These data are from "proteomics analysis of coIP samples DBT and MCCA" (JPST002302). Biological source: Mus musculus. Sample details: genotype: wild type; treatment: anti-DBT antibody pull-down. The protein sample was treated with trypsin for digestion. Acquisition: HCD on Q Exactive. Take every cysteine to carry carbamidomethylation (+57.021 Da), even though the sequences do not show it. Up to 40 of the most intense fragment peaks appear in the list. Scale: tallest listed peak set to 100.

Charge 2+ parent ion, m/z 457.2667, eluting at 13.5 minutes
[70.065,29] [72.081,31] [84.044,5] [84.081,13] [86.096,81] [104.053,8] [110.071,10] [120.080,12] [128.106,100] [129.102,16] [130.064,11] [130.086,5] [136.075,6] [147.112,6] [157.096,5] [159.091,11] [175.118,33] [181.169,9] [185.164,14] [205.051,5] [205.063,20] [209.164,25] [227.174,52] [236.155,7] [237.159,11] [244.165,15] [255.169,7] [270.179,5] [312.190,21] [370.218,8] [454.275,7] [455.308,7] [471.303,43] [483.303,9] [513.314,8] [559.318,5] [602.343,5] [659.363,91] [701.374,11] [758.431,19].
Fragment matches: 175.118 [y1], 471.303 [y4], 236.155 [y4++], 602.343 [y5], 659.363 [y6], 758.431 [y7], 255.169 [b2], 312.190 [b3], 454.275 [y4-NH3], 237.159 [b2-H2O], 128.106 [a1], 227.174 [a2], 129.102 [internal VG-CO], 157.096 [internal VG], 70.065 [imm(P)], 72.081 [imm(V)], 84.081 [imm(K-NH3)], 86.096 [imm(L/I)], 104.053 [imm(M)]
Leading candidate: [+42.0106]-LVGMPAKR, probability 0.90
Calculated monoisotopic mass: 912.5215 Da; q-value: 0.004; Protein: Stress-70 protein, mitochondrial (Hspa9, P38647); Protein positions: 100-107; Observed mass: 912.519 Da